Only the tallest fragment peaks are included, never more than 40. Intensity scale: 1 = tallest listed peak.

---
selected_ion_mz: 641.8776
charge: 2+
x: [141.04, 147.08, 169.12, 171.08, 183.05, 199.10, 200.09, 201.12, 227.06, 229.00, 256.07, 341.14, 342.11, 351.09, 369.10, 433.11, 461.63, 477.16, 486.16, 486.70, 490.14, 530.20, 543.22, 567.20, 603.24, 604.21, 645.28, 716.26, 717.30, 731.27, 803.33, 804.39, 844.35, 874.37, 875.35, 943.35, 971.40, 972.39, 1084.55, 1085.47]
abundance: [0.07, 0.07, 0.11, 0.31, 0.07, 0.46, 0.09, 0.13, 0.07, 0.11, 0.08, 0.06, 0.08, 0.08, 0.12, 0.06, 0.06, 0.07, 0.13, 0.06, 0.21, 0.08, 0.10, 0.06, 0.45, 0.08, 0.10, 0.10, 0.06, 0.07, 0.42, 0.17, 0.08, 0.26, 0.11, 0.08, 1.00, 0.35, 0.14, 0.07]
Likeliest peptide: VVLPASIIGNSGR [0.99]
Elemental formula: C56H99N17O17; Mass error: +0.1 ppm; Cleavages seen: 8 of 12; Protein's organism: Trichodesmium erythraeum; Precursor neutral mass: 1281.741 Da; Stretches of unproven order: N10-R13
Annotated peaks:
mz,ion
433.11,y_4
490.14,y_5
603.24,y_6
716.26,y_7
803.33,y_8
874.37,y_9
971.40,y_10
486.16,y_10++
1084.55,y_11
543.22,y_11++
199.10,b_2
567.20,b_6
477.16,y_10-H2O++
171.08,a_2
604.21,y_6 iso1
717.30,y_7 iso1
804.39,y_8 iso1
875.35,y_9 iso1
972.39,y_10 iso1
1085.47,y_11 iso1

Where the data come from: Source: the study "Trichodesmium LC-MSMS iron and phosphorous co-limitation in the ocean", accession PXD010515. The sample was prepared from Trichodesmium erythraeum IMS101. Sample details: strain: IMS101. Cleaved with trypsin. Spectra were acquired on Orbitrap Fusion. Low-resolution MS/MS; allow 0.5 m/z on fragment masses.